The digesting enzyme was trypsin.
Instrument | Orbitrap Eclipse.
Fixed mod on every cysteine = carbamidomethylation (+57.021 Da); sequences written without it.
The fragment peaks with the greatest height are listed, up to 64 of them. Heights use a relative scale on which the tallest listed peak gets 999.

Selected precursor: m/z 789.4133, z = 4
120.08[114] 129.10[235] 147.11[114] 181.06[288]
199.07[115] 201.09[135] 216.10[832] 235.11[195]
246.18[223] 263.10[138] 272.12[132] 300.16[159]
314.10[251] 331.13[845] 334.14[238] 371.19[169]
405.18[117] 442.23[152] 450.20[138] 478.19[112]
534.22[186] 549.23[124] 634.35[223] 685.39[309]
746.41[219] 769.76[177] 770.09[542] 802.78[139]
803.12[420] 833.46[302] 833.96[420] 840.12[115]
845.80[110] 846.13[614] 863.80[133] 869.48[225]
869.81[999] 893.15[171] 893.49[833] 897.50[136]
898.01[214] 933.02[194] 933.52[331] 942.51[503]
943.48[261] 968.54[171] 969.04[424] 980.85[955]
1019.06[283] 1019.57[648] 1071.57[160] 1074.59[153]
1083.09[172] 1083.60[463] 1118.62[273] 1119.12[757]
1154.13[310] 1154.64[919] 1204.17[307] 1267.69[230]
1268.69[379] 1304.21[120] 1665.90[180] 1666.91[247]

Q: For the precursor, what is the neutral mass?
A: By the relation M = (m/z − 1.00728) × 4, M is 3153.624 Da.

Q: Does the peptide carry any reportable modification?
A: None.

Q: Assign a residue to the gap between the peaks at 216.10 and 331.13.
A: It works out to 115.03, which fits aspartate (D) (residue mass 115.03).

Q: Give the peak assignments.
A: 120.08 -> imm. F; 129.10 -> y1-18; 147.11 -> y1; 199.07 -> b2-17; 216.10 -> b2; 246.18 -> y2; 272.12 -> internal-AAE; 300.16 -> internal-AEV; 314.10 -> b3-17; 331.13 -> b3; 334.14 -> internal-DFA; 371.19 -> internal-AAEV; 405.18 -> internal-DFAA; 450.20 -> a4; 478.19 -> b4; 549.23 -> b5; 634.35 -> y12(2+); 685.39 -> y7; 769.76 -> y23(3+); 802.78 -> y24(3+); 833.46 -> y16(2+); 833.96 -> y16(2+) 13C; 845.80 -> y25(3+); 869.48 -> y26(3+); 893.15 -> y27(3+); 897.50 -> y17(2+); 898.01 -> y17(2+) 13C; 933.02 -> y18(2+); 933.52 -> y18(2+) 13C; 943.48 -> y9; 968.54 -> y19(2+); 1019.06 -> y20(2+); 1019.57 -> y20(2+) 13C; 1071.57 -> y10; 1074.59 -> y21-17(2+); 1083.09 -> y21(2+); 1118.62 -> y22(2+); 1154.13 -> y23(2+); 1267.69 -> y12; 1665.90 -> y16; 1666.91 -> y16 13C

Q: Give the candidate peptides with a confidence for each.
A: SQDFAAEVAAQTAAKPVTTPVKEEPAAAEVK
Confidence: 0.99

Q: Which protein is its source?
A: Elongation factor Ts, mitochondrial (EFTS, A0A9D4YQ80, Pisum sativum), residues 799 to 829.

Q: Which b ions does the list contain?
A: b2, b3, b4 and b5.